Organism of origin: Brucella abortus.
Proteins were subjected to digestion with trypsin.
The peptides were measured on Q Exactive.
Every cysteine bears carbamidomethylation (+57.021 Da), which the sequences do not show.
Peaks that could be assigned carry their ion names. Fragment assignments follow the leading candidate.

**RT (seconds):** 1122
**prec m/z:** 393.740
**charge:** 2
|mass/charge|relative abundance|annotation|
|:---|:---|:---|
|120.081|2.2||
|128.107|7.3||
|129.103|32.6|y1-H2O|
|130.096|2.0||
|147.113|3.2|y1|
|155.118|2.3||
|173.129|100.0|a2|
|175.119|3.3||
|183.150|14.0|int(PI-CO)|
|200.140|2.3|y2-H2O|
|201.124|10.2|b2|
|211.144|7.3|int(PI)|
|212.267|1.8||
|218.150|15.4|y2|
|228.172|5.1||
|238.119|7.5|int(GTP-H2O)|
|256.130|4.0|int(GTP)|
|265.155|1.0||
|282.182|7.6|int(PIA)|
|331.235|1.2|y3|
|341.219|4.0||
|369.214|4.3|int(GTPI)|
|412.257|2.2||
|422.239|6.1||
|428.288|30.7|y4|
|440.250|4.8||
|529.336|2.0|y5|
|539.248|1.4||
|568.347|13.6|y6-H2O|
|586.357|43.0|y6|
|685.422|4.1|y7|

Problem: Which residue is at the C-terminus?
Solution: Lysine (K).

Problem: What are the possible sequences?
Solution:
* TVGTPIAK: 99%

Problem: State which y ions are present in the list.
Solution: y1, y2, y3, y4, y5, y6 and y7.

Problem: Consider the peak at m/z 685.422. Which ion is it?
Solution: m/z 685.422 represents y7, namely the last 7 residues (VGTPIAK), charge 1+.

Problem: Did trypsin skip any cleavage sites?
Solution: No missed cleavages.